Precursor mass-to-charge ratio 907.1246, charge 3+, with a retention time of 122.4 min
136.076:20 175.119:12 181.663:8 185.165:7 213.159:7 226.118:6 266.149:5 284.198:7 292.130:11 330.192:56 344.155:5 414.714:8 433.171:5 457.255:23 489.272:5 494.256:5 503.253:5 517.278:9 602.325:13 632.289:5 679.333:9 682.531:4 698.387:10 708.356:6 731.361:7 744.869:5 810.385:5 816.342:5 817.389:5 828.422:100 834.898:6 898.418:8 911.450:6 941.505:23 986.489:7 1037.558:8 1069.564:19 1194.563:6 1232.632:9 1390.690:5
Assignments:
136.08,imm Y
175.12,y1
185.17,a2
213.16,b2
266.15,y4²⁺
284.20,b3
292.13,YQ internal
344.16,TQN internal
414.71,y7²⁺
503.25,PIEY internal
602.33,y5
632.29,PIEYE internal
698.39,b7
731.36,y6
828.42,y7
941.51,y8
1037.56,b10
1069.56,y9
1232.63,y10
1390.69,y12
Peptide call: IVAATQNPIEYEGTYQLPEAQLDR, 0.99
Mods: none; Chemical formula: C120H187N31O41; Precursor mass error: +0.7 ppm; Explained intensity: 60%; From protein: Probable methanol dehydrogenase transcriptional regulatory protein MoxR2 (moxR2, I6YGX9); Taxon: Mycobacterium tuberculosis; Observed mass: 2718.352 Da; Termini: one end was not made by the enzyme; Order not fixed by the main ion series: I1-V2, A4-N7, P8-E10, Y11-E12, G13-T14, Q21-D23

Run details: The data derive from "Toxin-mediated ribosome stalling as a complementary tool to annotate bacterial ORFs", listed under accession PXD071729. Sample: Mycobacterium tuberculosis H37Rv. Digestion was done with trypsin. The mass spectrometer used for acquisition was Orbitrap Eclipse.